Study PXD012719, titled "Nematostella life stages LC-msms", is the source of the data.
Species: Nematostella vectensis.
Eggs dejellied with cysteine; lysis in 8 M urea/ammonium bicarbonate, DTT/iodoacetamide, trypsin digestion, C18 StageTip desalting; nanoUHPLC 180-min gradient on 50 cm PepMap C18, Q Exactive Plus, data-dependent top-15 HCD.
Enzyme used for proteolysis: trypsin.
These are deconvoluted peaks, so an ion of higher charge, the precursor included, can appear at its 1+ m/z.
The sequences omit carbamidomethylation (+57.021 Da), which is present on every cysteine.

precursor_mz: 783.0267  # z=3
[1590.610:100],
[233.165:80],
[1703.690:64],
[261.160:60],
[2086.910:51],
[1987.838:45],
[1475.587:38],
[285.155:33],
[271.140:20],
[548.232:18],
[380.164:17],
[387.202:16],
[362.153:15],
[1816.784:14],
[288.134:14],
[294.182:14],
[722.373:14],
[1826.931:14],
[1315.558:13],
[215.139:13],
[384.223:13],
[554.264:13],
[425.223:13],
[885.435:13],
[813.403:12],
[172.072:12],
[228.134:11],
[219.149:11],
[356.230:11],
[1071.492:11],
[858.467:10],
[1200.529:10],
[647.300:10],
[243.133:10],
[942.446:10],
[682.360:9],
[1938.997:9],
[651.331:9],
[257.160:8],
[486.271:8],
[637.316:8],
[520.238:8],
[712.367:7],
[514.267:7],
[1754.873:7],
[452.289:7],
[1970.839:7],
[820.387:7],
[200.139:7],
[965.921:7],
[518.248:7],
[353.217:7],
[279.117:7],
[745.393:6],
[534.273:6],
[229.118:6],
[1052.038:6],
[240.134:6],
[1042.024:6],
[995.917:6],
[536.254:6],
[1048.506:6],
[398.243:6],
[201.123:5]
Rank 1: LFVGNLIDCDEEEMKEMFK (firm)
Modified residues: only the fixed ones; Molecular formula: C102H159N23O34S3; Precursor error: +0.0 ppm; Cleavages seen: 16 of 18; Organism: Nematostella vectensis; Measured neutral mass: 2346.058 Da; Stretches of unproven order: L1-F2, F18-K19
Explained peaks: internal GN at 172.072; internal NL-CO at 200.139; internal ID-CO at 201.123; internal NL at 228.134; internal ID at 229.118; a2 at 233.165; b2 at 261.160; internal VGN at 271.140; internal MF at 279.117; internal GNL at 285.155; y2 at 294.182; internal VGNL at 384.223; internal GNLI at 398.243; y3 at 425.223; b5-NH3 at 514.267; y8^2 at 536.254; y4 at 554.264; y5 at 682.360; y6 at 813.403; y7 at 942.446; y15^2 at 965.921; y8 at 1071.492; y9 at 1200.529; y10 at 1315.558; y11 at 1475.587; y12 at 1590.610; y13 at 1703.690; y14 at 1816.784; y16-NH3 at 1970.839; y16 at 1987.838; y17 at 2086.910